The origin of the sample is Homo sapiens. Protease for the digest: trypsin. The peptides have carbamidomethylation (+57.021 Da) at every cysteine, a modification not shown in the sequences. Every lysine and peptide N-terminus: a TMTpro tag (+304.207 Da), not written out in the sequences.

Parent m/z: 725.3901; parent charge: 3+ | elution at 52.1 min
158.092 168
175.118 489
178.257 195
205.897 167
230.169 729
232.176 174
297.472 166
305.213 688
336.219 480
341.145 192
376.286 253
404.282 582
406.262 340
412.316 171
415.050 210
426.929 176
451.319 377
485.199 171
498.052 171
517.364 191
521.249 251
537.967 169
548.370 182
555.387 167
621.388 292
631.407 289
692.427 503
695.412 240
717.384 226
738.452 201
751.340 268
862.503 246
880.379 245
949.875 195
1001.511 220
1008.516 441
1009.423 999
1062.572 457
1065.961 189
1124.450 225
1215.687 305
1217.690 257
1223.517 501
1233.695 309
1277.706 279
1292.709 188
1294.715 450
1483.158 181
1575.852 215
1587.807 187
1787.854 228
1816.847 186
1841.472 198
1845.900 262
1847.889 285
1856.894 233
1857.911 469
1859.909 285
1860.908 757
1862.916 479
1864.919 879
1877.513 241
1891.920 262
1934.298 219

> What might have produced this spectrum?
TLKVDEETENTMR
How sure: near certain, 99%
Not ruled out: none in contention

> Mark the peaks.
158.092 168 y1-NH3
175.118 489 y1
178.257 195 n/a
205.897 167 n/a
230.169 729 n/a
232.176 174 n/a
297.472 166 n/a
305.213 688 tag ion
336.219 480 n/a
341.145 192 n/a
376.286 253 n/a
404.282 582 n/a
406.262 340 b1
412.316 171 n/a
415.050 210 n/a
426.929 176 n/a
451.319 377 n/a
485.199 171 n/a
498.052 171 n/a
517.364 191 n/a
521.249 251 y4
537.967 169 n/a
548.370 182 n/a
555.387 167 n/a
621.388 292 n/a
631.407 289 n/a
692.427 503 n/a
695.412 240 n/a
717.384 226 n/a
738.452 201 n/a
751.340 268 y6
862.503 246 n/a
880.379 245 y7
949.875 195 n/a
1001.511 220 n/a
1008.516 441 n/a
1009.423 999 y8
1062.572 457 n/a
1065.961 189 n/a
1124.450 225 y9
1215.687 305 n/a
1217.690 257 n/a
1223.517 501 y10
1233.695 309 n/a
1277.706 279 n/a
1292.709 188 n/a
1294.715 450 n/a
1483.158 181 n/a
1575.852 215 n/a
1587.807 187 n/a
1787.854 228 n/a
1816.847 186 n/a
1841.472 198 n/a
1845.900 262 n/a
1847.889 285 n/a
1856.894 233 n/a
1857.911 469 n/a
1859.909 285 n/a
1860.908 757 n/a
1862.916 479 n/a
1864.919 879 n/a
1877.513 241 n/a
1891.920 262 n/a
1934.298 219 n/a

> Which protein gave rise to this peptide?
Collagen alpha-1(XII) chain (COL12A1, Q99715), residues 1001 to 1013.

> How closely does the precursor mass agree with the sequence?
The mass error is -2.8 ppm, as the calculated m/z is 725.3921.

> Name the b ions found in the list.
b1.

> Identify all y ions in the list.
y1, y4, y6, y7, y8, y9 and y10.